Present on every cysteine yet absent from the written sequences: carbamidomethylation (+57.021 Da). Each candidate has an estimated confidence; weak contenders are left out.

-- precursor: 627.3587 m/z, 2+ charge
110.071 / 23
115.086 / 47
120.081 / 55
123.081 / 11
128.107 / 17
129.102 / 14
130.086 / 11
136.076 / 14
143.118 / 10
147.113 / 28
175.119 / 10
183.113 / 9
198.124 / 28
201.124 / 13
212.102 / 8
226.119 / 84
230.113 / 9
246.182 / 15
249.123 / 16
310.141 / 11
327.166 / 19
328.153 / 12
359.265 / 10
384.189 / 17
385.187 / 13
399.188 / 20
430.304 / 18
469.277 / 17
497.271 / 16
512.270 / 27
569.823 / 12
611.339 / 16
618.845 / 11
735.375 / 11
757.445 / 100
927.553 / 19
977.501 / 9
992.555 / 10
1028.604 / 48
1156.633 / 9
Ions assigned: 129.102 y1-H2O, 130.086 y1-NH3, 147.113 y1, 198.124 a2, 212.102 internal QT-H2O, 226.119 b2, 230.113 internal QT, 246.182 y2, 310.141 b3-NH3, 327.166 b3, 328.153 internal PTE, 359.265 y3, 384.189 b4, 399.188 internal PTEA, 430.304 y4, 469.277 a5, 497.271 b5, 512.270 internal PTEAL, 569.823 y11-H2O++, 611.339 internal PTEALV, 618.845 parent-NH3++, 757.445 y7, 927.553 y9, 1028.604 y10
Candidate peptides:
- PQTGIPTEALVK	0.99
Mods: none; Molecular formula: C56H96N14O18; Calculated mass: 1252.7027 Da; Matched intensity: 67%; Specificity: one end was not made by the enzyme; Order taken from the database: P1-Q2, P6-E8

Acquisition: Proteins were proteolysed with trypsin. Precursor fragmentation: HCD.